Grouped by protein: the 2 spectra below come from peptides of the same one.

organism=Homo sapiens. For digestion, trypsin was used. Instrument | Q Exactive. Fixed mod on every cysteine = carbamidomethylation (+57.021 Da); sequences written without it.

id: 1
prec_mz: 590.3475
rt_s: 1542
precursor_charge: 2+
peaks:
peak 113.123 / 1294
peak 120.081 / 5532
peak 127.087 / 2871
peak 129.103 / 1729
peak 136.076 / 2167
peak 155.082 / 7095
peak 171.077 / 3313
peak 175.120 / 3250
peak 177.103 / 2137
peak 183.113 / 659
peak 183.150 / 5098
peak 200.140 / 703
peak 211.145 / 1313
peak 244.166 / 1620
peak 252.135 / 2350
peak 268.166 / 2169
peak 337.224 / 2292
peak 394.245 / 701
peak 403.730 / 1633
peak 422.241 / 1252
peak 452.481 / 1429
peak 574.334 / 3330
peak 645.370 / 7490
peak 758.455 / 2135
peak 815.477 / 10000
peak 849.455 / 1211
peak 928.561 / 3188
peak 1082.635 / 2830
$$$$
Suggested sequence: PGPLGIAGITGAR (99%)
Fragment assignments: a2 at 127.087, b2 at 155.082, y1 at 175.120, int(PL-28) at 183.150, int(PL) at 211.145, b3 at 252.135, int(GPL) at 268.166, a5 at 394.245, b5 at 422.241, y6 at 574.334, y7 at 645.370, y8 at 758.455, y9 at 815.477, y10 at 928.561, y12 at 1082.635

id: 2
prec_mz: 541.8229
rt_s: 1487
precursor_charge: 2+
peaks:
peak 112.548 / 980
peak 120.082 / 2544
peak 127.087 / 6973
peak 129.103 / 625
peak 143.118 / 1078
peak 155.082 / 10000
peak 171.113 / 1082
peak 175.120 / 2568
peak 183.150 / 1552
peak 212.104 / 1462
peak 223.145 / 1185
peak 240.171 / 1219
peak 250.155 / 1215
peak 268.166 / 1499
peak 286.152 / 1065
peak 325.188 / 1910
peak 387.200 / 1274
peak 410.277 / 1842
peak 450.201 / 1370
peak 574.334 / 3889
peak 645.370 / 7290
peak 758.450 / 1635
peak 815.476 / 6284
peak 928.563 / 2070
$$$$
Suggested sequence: GPLGIAGITGAR (99%)
Fragment assignments: a2 at 127.087, int(LG-28) at 143.118, b2 at 155.082, int(LG) at 171.113, y1 at 175.120, a3 at 240.171, b3-18 at 250.155, b3 at 268.166, y3-17 at 286.152, b4 at 325.188, y4-17 at 387.200, y6 at 574.334, y7 at 645.370, y8 at 758.450, y9 at 815.476, y10 at 928.563

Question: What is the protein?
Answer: Collagen alpha-1(III) chain (COL3A1, P02461).

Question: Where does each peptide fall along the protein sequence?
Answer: PGPLGIAGITGAR (944-956), GPLGIAGITGAR (945-956).

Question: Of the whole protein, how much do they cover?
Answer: Coverage: 13 of 1466 residues, 1%.